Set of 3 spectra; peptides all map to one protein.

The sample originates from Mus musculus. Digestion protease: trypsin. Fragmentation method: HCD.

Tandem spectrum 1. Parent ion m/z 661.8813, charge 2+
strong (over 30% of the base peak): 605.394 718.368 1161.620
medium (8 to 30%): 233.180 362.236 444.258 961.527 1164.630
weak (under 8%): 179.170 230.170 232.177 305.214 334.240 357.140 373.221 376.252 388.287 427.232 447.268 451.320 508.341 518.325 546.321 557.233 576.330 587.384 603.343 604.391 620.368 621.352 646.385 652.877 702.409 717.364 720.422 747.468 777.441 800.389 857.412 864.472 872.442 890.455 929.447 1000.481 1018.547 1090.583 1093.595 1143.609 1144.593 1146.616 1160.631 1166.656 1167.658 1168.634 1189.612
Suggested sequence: [+304.2071]-GPSGDPGK[+304.2071]
Confidence: 0.99
Fragment matches:
605.394: y(3)
718.368: b(5)
362.236: b(1)
961.527: y(7)
451.320: y(1)
305.214: whole tag
777.441: y(5)
603.343: b(4)
508.341: y(2)
546.321: b(3)
720.422: y(4)
872.442: b(7)
357.140: internal PSGD
652.877: prec-H2O++
334.240: a(1)
864.472: y(6)
518.325: a(3)
702.409: y(4)-H2O
587.384: y(3)-H2O

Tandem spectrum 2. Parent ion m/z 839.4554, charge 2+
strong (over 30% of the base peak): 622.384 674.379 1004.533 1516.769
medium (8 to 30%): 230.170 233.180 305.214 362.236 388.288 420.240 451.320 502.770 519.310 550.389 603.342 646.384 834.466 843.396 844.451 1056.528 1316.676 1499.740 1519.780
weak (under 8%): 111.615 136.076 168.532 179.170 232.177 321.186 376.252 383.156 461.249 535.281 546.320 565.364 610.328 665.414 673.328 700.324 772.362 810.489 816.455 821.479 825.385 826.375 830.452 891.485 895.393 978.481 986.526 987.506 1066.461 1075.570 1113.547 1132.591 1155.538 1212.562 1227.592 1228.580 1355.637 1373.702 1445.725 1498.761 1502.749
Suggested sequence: [+304.2071]-GPSGAP[+15.9949]GPDGNK[+304.2071]
Confidence: 0.90
Fragment matches:
1004.533: y(7)
674.379: b(5)
622.384: y(3)
451.320: y(1)
1056.528: b(9)
603.342: b(4)
646.384: a(5)
305.214: whole tag
362.236: b(1)
834.466: y(5)
502.770: y(7)++
1316.676: y(11)
844.451: b(7)
546.320: b(3)
1227.592: b(11)
830.452: prec-H2O++
891.485: y(6)
1132.591: y(9)
565.364: y(2)
1113.547: b(10)
987.506: y(7)-NH3
986.526: y(7)-H2O
1075.570: y(8)
816.455: y(5)-H2O
383.156: internal P[+15.9949]GPD

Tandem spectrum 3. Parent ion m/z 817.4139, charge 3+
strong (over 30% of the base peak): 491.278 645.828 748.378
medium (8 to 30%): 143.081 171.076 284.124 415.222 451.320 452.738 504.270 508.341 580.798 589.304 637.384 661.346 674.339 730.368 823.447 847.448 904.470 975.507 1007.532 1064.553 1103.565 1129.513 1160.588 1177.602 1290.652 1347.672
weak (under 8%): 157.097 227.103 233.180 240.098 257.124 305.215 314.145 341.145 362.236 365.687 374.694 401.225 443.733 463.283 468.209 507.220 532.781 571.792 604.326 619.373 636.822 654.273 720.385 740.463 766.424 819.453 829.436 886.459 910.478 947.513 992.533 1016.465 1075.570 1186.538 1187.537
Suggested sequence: [+304.2071]-GEP[+15.9949]GSVGAQGP[+15.9949]P[+15.9949]GPSGEEGK[+304.2071]
Confidence: 0.90
Fragment matches:
645.828: y(10)++
491.278: b(2)
748.378: b(5)
508.341: y(2)
1160.588: b(10)
1177.602: y(9)
1103.565: b(9)
975.507: b(8)
637.384: y(3)
674.339: y(11)++
847.448: b(6)
730.368: b(5)-H2O
1007.532: y(7)
823.447: y(5)
904.470: b(7)
1064.553: y(8)
589.304: y(9)++
143.081: internal P[+15.9949]G-CO
1290.652: y(10)
284.124: internal GP[+15.9949]P[+15.9949]
171.076: internal P[+15.9949]G
504.270: y(7)++
1347.672: y(11)
451.320: y(1)
661.346: b(4)
910.478: y(6)
947.513: a(8)
636.822: y(10)-H2O++
829.436: b(6)-H2O
362.236: b(1)
766.424: y(4)
720.385: a(5)
1075.570: a(9)
532.781: y(8)++
341.145: internal GP[+15.9949]P[+15.9949]G
227.103: internal P[+15.9949]P[+15.9949]
463.283: a(2)
468.209: internal P[+15.9949]P[+15.9949]GPS
257.124: internal GAQ
819.453: a(6)
619.373: y(3)-H2O
157.097: internal VG
305.215: whole tag
886.459: b(7)-H2O
314.145: internal GAQG
604.326: b(3)

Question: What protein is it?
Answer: Collagen alpha-2(I) chain (Col1a2, Q01149).

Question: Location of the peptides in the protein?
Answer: GEPGSVGAQGPPGPSGEEGK (367-386), GPSGDPGK (505-512), GPSGAPGPDGNK (616-627).

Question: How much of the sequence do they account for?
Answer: The sequence coverage is 40 of 1372 residues, equal to 3%.